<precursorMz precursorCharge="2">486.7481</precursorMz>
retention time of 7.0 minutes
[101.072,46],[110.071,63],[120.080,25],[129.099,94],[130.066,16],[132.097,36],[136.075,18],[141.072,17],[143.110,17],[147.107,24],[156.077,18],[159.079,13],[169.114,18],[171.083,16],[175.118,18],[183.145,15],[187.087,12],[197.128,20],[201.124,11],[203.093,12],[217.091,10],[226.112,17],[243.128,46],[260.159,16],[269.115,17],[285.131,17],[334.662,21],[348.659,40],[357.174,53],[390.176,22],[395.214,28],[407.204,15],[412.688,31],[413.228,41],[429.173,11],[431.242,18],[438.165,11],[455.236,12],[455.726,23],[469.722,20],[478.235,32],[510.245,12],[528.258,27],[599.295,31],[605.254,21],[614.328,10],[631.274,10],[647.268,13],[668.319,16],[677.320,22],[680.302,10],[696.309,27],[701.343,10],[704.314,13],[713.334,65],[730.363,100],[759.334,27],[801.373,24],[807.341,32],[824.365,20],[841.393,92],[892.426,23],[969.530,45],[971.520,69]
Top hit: KFHN(+0.98)ANQL 0.90
Theoretical neutral mass: 971.4825 Da
Bond coverage: 5 of 7
Precursor neutral mass: 971.482 Da
Fragment ions: {"110.071": "imm(H)", "120.080": "imm(F)", "260.159": "y(2)", "348.659": "b(6)-NH3++", "357.174": "b(6)++", "395.214": "b(3)-H2O", "412.688": "b(7)-NH3++", "413.228": "b(3)", "429.173": "int. N(+0.98)ANQ", "478.235": "precursor-NH3++", "510.245": "b(4)-H2O", "528.258": "b(4)", "599.295": "b(5)", "680.302": "y(6)-NH3", "696.309": "b(6)-NH3", "713.334": "b(6)", "824.365": "b(7)-NH3", "841.393": "b(7)"}

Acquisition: The digest was prepared with trypsin.